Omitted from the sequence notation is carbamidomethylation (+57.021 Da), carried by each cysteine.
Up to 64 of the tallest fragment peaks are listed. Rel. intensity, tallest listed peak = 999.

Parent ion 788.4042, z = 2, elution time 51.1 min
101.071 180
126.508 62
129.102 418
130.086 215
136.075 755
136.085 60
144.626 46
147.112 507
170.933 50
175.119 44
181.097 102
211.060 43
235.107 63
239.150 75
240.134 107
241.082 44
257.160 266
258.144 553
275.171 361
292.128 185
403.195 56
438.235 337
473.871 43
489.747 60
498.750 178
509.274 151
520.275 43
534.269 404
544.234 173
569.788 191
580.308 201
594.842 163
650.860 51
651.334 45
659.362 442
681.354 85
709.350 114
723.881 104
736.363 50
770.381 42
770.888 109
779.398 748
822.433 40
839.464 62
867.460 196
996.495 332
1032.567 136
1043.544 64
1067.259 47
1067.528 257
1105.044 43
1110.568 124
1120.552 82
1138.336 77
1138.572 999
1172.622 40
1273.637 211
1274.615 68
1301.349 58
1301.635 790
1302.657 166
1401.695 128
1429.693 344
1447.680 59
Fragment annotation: 1138.572 = b10+; 1301.635 = b11+; 136.075 = imm(Y); 779.398 = precursor-H2O++; 258.144 = y2-NH3+; 147.112 = y1+; 659.362 = y11++; 129.102 = y1-H2O+; 534.269 = b9++; 275.171 = y2+; 1429.693 = b12+; 438.235 = y3+; 996.495 = b8+; 257.160 = y2-H2O+; 1067.528 = b9+; 130.086 = y1-NH3+; 1273.637 = a11+; 580.308 = y5+; 867.460 = b7+; 569.788 = b10++; 292.128 = int YQ; 101.071 = imm(Q); 498.750 = b8++; 544.234 = b4+; 594.842 = y10++; 509.274 = y4+; 1032.567 = y9+; 1401.695 = a12+; 709.350 = y6+; 723.881 = y12++; 1120.552 = b10-H2O+; 235.107 = int AY; 839.464 = a7+; 489.747 = b8-H2O++; 736.363 = b6-H2O+; 241.082 = b2-H2O+; 822.433 = y7+
First choice: EEERPLIEAAYQK
Certainty: 0.99
Other contenders: none close
Monoisotopic mass: 1574.7940 Da | Error: -0.1 ppm | Share of listed intensity explained: 85% | Bond coverage: 11 of 12 | Observed mass: 1574.794 Da | Order taken from the database: P5-L6

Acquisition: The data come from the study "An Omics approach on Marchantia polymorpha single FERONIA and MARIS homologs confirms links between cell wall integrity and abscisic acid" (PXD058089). The material is from Marchantia polymorpha. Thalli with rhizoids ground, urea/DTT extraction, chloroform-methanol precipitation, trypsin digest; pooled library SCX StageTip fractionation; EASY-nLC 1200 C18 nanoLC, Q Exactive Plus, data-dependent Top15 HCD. The digest was prepared with trypsin. Measured on Q Exactive Plus (HCD).